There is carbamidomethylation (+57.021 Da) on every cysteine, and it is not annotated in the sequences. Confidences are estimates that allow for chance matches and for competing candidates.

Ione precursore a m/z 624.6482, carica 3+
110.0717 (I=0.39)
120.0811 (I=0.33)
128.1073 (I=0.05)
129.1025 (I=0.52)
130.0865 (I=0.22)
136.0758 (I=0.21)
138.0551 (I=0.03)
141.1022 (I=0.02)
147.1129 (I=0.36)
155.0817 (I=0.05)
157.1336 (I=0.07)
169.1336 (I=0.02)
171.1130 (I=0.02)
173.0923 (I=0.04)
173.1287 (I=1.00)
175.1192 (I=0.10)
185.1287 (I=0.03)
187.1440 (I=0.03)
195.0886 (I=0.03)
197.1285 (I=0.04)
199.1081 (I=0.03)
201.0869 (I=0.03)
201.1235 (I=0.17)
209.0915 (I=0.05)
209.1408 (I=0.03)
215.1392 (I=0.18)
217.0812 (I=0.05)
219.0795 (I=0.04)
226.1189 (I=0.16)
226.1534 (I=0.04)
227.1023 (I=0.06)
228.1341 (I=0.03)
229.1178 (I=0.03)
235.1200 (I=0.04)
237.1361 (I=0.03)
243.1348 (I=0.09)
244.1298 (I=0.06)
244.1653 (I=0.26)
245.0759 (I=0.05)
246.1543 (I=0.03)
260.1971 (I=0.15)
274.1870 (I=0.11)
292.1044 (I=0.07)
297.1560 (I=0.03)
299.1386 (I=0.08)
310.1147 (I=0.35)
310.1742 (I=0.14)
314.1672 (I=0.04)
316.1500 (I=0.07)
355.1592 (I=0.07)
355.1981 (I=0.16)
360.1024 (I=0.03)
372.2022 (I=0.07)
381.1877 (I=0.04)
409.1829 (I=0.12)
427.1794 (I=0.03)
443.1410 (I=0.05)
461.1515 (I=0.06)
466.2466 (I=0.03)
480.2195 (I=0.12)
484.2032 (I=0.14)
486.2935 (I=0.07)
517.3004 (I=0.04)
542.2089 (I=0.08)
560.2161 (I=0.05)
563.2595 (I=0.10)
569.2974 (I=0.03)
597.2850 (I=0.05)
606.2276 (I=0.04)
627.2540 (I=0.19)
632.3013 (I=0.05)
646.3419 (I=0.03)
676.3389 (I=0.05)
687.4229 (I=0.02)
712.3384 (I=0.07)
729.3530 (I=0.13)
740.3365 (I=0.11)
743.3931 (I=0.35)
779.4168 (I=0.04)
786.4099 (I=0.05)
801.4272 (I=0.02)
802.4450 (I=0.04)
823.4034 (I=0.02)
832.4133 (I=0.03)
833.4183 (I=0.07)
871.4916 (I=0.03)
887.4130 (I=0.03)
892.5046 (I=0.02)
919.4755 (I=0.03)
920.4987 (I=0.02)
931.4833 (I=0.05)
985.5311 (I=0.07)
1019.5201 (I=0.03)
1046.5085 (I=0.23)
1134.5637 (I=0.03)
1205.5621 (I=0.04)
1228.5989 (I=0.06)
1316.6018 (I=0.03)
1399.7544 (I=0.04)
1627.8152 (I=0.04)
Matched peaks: y1-H2O 129.1025, immonium H 110.0717, y1 147.1129, y6 743.3931, b3 310.1147, immonium F 120.0811, y1-NH3 130.0865, b6 627.2540, int KPE 355.1981, y2 260.1971, int PEQE 484.2032, b4 409.1829, b5 480.2195, b7 740.3365, b6-CH4SO 563.2595, int PEQ 355.1592, y6++ 372.2022, y8 985.5311, b3-H2O 292.1044, int PEQEI 597.2850, b7-CH4SO 676.3389, y12-CH4SO 1399.7544, y4 517.3004, a4 381.1877, y5 646.3419, y7 871.4916, b8 887.4130
Candidate peptides:
  DGHVAM(+15.99)LFNKPEQEIK: 99%
Formula: C82H130N22O26S; Precursor error: -1.0 ppm; Intensity explained: 45%; Order not shown by the fragments: D1-H3, Q13-E14

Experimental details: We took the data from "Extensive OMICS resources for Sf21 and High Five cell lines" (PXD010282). The study's record names Spodoptera frugiperda and Trichoplusia ni. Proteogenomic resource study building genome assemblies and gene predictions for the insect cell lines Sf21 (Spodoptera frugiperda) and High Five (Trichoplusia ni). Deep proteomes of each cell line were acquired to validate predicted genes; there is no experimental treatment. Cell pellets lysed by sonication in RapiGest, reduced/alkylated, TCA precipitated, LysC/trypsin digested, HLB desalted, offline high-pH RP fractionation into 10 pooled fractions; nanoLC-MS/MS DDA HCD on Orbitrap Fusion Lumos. Recorded for this sample: strain: Sf21; material: cells; extract: tryptic peptides, high pH reversed-phase prefractionated; method: MaxQuant Andromeda peak list, HCD FTMS. enzyme=trypsin. Fragments with a clear isotope pattern were recalculated as singly charged ions.